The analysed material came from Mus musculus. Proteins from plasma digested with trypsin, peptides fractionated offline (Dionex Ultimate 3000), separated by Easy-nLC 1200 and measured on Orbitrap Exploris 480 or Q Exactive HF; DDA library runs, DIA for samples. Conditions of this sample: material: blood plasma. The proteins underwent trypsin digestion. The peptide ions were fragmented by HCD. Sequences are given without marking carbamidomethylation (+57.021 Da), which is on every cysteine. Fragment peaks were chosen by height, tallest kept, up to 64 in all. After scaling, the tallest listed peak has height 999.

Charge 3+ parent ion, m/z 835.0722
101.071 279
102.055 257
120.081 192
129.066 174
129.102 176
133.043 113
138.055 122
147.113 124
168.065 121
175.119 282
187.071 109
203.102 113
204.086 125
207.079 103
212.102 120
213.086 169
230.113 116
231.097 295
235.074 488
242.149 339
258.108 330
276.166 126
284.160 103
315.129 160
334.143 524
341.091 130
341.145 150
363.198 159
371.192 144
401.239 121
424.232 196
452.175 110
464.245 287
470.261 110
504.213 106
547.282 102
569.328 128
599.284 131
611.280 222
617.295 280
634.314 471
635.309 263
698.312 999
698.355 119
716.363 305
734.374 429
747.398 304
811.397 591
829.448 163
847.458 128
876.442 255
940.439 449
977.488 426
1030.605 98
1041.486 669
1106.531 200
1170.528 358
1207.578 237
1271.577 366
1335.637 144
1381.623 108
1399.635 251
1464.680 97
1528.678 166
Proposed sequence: M[Oxidation]SVSTLVLQEGATETEISM[Oxidation]TSTR 0.99
Calculated mass: 2502.1829 Da
Precursor error: +4.7 ppm
Explained intensity: 87%
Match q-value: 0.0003
Taxon: Mus musculus
Ions assigned: 101.071 imm Q, 102.055 imm E, 129.066 int. GA, 175.119 y1, 187.071 int. EG, 203.102 int. TE-CO, 207.079 a2, 212.102 int. GAT-H2O, 213.086 int. TE-H2O, 230.113 int. GAT, 231.097 int. TE, 235.074 b2, 242.149 int. LQ, 258.108 int. QE, 276.166 y2, 315.129 int. QEG, 334.143 b3, 341.145 y6-NH3²⁺, 363.198 y3, 371.192 int. LQE, 401.239 int. VSTL, 464.245 y4, 470.261 int. VLQE, 504.213 b5-H2O, 547.282 y5-CH4SO, 611.280 y5, 617.295 b6-H2O, 634.314 y6-CH4SO, 635.309 b6, 698.312 y6, 716.363 b7-H2O, 734.374 b7, 747.398 y7-CH4SO, 811.397 y7, 829.448 b8-H2O, 847.458 b8, 876.442 y8-CH4SO, 940.439 y8, 977.488 y9-CH4SO, 1041.486 y9, 1106.531 y10-CH4SO, 1170.528 y10, 1207.578 y11-CH4SO, 1271.577 y11, 1335.637 y13-CH4SO, 1381.623 y13-H2O, 1399.635 y13, 1464.680 y14-CH4SO, 1528.678 y14